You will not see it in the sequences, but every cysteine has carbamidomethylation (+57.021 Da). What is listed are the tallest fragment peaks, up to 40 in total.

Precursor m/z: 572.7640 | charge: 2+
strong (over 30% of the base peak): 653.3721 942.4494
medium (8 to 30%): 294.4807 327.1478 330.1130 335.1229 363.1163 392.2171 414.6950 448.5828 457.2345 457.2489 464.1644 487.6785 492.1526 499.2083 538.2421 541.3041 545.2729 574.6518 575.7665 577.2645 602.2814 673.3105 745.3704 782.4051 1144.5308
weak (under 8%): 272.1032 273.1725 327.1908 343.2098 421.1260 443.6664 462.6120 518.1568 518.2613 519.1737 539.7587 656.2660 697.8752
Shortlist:
1. AMCEPVGGAPR [0.99]
Formula: C46H77N15O15S2 | Precursor error: -2.7 ppm | Explained intensity: 51% | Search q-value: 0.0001 | Observed mass: 1143.513 Da | Residues whose order the peaks leave open: A1-M2, P5-V6, A9-R11
Marked peaks:
m/z 327.1908: y7++
m/z 335.1229: a3
m/z 343.2098: y3
m/z 363.1163: b3
m/z 457.2489: y5
m/z 464.1644: a4
m/z 492.1526: b4
m/z 653.3721: y7
m/z 782.4051: y8
m/z 942.4494: y9
m/z 1144.5308: prec

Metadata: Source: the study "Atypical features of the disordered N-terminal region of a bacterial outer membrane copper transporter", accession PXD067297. Origin (species): Caulobacter vibrioides NA1000. The sample: strain: NA1000; medium: PYE. Enzyme used for proteolysis: trypsin. The mass spectrometer used for acquisition was timsTOF Pro.